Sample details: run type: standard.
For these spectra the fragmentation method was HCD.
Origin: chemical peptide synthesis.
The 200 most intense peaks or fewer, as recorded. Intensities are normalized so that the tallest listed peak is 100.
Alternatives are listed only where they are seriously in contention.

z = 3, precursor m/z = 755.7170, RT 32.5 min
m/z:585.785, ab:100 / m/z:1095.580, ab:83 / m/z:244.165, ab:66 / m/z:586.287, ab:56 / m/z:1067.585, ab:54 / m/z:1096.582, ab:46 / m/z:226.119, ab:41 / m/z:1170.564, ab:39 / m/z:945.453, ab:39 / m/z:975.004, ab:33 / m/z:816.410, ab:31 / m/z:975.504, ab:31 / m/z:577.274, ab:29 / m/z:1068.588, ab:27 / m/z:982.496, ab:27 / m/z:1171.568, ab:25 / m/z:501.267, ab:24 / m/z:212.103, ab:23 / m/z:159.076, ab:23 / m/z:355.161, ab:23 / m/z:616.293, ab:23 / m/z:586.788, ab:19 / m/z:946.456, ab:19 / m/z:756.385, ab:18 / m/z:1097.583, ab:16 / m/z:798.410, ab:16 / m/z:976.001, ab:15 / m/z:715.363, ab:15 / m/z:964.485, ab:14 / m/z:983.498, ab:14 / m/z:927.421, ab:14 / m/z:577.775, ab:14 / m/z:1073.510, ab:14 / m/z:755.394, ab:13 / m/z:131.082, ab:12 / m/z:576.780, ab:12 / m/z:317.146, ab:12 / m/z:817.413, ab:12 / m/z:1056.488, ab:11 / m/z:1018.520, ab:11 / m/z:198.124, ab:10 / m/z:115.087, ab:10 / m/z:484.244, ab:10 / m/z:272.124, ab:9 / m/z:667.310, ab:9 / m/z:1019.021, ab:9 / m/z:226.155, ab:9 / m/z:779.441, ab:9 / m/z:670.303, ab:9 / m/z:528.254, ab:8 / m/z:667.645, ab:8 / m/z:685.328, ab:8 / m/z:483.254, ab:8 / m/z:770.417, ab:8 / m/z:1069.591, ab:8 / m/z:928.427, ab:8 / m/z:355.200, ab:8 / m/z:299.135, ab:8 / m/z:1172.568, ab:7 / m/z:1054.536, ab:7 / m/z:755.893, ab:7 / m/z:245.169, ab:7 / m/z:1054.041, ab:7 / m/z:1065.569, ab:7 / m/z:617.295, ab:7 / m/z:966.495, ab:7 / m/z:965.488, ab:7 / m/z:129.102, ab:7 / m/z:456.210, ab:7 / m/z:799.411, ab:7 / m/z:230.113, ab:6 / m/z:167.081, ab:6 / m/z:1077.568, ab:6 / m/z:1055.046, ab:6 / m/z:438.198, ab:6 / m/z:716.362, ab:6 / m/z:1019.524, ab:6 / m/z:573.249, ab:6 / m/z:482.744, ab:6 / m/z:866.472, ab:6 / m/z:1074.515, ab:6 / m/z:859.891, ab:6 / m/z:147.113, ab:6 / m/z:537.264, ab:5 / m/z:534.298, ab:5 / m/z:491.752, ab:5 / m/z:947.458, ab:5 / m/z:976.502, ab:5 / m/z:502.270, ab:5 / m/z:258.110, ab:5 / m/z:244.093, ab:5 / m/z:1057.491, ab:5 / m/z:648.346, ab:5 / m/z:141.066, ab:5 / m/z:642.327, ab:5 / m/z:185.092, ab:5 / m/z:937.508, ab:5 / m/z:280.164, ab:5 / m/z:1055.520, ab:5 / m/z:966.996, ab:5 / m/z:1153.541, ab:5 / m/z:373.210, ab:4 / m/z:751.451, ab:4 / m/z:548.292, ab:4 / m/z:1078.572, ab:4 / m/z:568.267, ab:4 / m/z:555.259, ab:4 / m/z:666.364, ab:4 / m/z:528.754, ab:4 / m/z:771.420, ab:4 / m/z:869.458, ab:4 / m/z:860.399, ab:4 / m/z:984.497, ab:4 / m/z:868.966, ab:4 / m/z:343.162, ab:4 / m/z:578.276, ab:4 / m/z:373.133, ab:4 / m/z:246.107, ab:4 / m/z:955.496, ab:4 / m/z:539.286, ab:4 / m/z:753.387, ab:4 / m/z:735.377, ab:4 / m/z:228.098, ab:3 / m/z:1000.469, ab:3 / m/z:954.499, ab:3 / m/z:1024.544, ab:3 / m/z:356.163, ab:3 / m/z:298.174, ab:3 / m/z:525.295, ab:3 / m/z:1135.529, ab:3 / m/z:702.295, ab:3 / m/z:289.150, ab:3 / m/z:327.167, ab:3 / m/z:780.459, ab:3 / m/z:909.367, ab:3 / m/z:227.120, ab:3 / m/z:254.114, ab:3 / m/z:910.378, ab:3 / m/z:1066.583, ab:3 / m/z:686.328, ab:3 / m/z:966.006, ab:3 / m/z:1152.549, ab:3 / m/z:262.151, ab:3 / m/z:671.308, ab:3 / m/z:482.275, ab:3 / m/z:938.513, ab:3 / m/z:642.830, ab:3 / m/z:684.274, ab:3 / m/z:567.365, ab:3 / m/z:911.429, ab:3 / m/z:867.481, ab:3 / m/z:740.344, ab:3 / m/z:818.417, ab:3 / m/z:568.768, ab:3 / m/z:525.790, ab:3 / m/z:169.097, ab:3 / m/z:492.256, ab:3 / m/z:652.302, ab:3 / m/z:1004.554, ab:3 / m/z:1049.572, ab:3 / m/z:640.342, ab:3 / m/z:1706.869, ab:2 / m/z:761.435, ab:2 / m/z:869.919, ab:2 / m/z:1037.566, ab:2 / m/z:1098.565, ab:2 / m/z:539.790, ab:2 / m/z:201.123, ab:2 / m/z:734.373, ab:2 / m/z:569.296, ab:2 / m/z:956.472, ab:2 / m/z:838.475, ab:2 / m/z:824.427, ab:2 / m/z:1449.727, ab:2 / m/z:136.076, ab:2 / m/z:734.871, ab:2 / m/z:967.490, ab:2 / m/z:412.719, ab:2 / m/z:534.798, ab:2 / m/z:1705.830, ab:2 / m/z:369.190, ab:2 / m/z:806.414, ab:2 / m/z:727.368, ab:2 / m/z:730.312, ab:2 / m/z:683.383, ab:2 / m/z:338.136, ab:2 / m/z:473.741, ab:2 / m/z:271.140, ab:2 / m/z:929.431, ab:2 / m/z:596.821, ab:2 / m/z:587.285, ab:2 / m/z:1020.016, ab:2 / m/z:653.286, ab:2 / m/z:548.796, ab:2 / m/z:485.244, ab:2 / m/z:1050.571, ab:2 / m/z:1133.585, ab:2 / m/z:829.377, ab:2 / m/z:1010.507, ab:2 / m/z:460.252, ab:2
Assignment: ASASPDRIPSLPQETVDQEPK (confidence 99%)
Modifications: none
Molecular formula: C96H157N27O36
Calculated monoisotopic mass: 2264.1285 Da
Precursor mass error: +0.3 ppm
Explained intensity: 83%
Bonds covered: 17 of 20
Order not fixed by the main ion series: A1-S2, P5-D6, P9-S10
Peak identities: {"147.113": "y(1)", "244.165": "y(2)", "373.210": "y(3)", "501.267": "y(4)", "616.293": "y(5)", "715.363": "y(6)", "816.410": "y(7)", "945.453": "y(8)", "1073.510": "y(9)", "537.264": "y(9) 2+", "1170.564": "y(10)", "585.785": "y(10) 2+", "642.327": "y(11) 2+", "734.373": "y(13) 2+", "868.966": "y(15) 2+", "975.004": "y(17) 2+", "1018.520": "y(18) 2+", "1054.041": "y(19) 2+", "159.076": "b(2)", "230.113": "b(3)", "317.146": "b(4)", "685.328": "b(7)", "798.410": "b(8)", "982.496": "b(10)", "491.752": "b(10) 2+", "1095.580": "b(11)", "548.292": "b(11) 2+", "596.821": "b(12) 2+", "1449.727": "b(14)", "129.102": "y(1)-H2O", "226.155": "y(2)-H2O", "355.200": "y(3)-H2O", "483.254": "y(4)-H2O", "484.244": "y(4)-NH3", "1056.488": "y(9)-NH3", "528.254": "y(9)-H2O 2+", "1152.549": "y(10)-H2O", "1153.541": "y(10)-NH3", "576.780": "y(10)-H2O 2+", "577.274": "y(10)-NH3 2+", "966.006": "y(17)-H2O 2+", "966.495": "y(17)-NH3 2+", "141.066": "b(2)-H2O", "212.103": "b(3)-H2O", "299.135": "b(4)-H2O", "667.310": "b(7)-H2O", "964.485": "b(10)-H2O", "482.744": "b(10)-H2O 2+", "1077.568": "b(11)-H2O", "539.286": "b(11)-H2O 2+", "131.082": "a(2)", "289.150": "a(4)", "770.417": "a(8)", "954.499": "a(10)", "1067.585": "a(11)", "167.081": "SP-H2O internal", "185.092": "SP internal", "198.124": "PQ-CO internal", "201.123": "SL internal", "226.119": "PQ internal", "228.098": "SAS-H2O internal", "244.093": "DQ internal", "246.107": "SAS internal", "258.110": "QE internal", "280.164": "IPS-H2O internal", "298.174": "IPS internal", "343.162": "VDQ internal", "355.161": "PQE internal", "369.190": "PDR internal", "373.133": "DQE internal", "456.210": "PQET internal", "482.275": "PDRI internal", "670.303": "PQETVD internal", "227.120": "PQ internal M+1", "245.169": "y(2) M+1", "356.163": "PQE internal M+1", "485.244": "y(4)-NH3 M+1", "492.256": "b(10) 2+ M+1", "502.270": "y(4) M+1", "528.754": "y(9)-H2O 2+ M+1", "539.790": "b(11)-H2O 2+ M+1", "548.796": "b(11) 2+ M+1", "577.775": "y(10)-NH3 2+ M+1", "578.276": "y(10)-NH3 2+ M+2", "586.287": "y(10) 2+ M+1", "586.788": "y(10) 2+ M+2", "587.285": "y(10) 2+ M+3", "617.295": "y(5) M+1", "642.830": "y(11) 2+ M+1", "671.308": "PQETVD internal M+1", "686.328": "b(7) M+1", "716.362": "y(6) M+1", "734.871": "y(13) 2+ M+1", "735.377": "y(13) 2+ M+2", "771.420": "a(8) M+1", "799.411": "b(8) M+1", "817.413": "y(7) M+1", "818.417": "y(7) M+2", "946.456": "y(8) M+1", "947.458": "y(8) M+2", "955.496": "a(10) M+1", "965.488": "b(10)-H2O M+1", "966.996": "y(17)-NH3 2+ M+1", "967.490": "y(17)-NH3 2+ M+2", "975.504": "y(17) 2+ M+1", "976.001": "y(17) 2+ M+2", "976.502": "y(17) 2+ M+3", "983.498": "b(10) M+1", "984.497": "b(10) M+2", "1019.021": "y(18) 2+ M+1", "1019.524": "y(18) 2+ M+2", "1054.536": "y(19) 2+ M+1", "1055.046": "y(19) 2+ M+2", "1057.491": "y(9)-NH3 M+1", "1068.588": "a(11) M+1", "1069.591": "a(11) M+2", "1074.515": "y(9) M+1", "1078.572": "b(11)-H2O M+1", "1096.582": "b(11) M+1", "1097.583": "b(11) M+2", "1171.568": "y(10) M+1", "1172.568": "y(10) M+2"}